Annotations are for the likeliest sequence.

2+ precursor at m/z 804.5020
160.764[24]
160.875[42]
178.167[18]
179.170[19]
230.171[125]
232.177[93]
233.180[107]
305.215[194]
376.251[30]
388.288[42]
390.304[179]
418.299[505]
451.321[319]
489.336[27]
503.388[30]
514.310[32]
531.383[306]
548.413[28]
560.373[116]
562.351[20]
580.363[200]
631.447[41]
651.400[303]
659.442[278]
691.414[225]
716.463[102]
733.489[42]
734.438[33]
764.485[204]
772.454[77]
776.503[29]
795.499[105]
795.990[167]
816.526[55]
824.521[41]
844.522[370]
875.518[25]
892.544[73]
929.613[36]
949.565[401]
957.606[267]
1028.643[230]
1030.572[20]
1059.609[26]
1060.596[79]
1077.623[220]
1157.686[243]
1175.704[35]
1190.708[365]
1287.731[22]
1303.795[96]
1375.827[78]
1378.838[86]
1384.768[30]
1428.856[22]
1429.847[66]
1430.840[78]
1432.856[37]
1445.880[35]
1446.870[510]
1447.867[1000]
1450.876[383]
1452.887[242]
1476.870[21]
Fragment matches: 305.215 (whole tag) | 390.304 (a1) | 418.299 (b1) | 451.321 (y1) | 503.388 (a2) | 531.383 (b2) | 562.351 (y2-H2O) | 580.363 (y2) | 631.447 (a3) | 651.400 (y3) | 659.442 (b3) | 716.463 (b4) | 764.485 (y4) | 795.499 (precursor-H2O 2+) | 795.990 (precursor-NH3 2+) | 816.526 (a5) | 844.522 (b5) | 875.518 (y5-NH3) | 892.544 (y5) | 929.613 (a6) | 949.565 (y6) | 957.606 (b6) | 1028.643 (b7) | 1059.609 (y7-H2O) | 1060.596 (y7-NH3) | 1077.623 (y7) | 1157.686 (b8) | 1190.708 (y8)
First choice: [+304.2071]-LLQGQLAEK[+304.2071] (0.99)
Calculated mass: 1606.9903 Da
Precursor error: -0.6 ppm
Bonds covered: 8 of 8
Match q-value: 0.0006
Observed mass: 1606.989 Da
Specificity: one end was not made by the enzyme
Order not fixed by the main ion series: none

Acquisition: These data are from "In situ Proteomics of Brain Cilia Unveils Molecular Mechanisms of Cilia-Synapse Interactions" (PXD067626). The sample derives from Mus musculus. The digest was prepared with trypsin. Fragmentation type: HCD.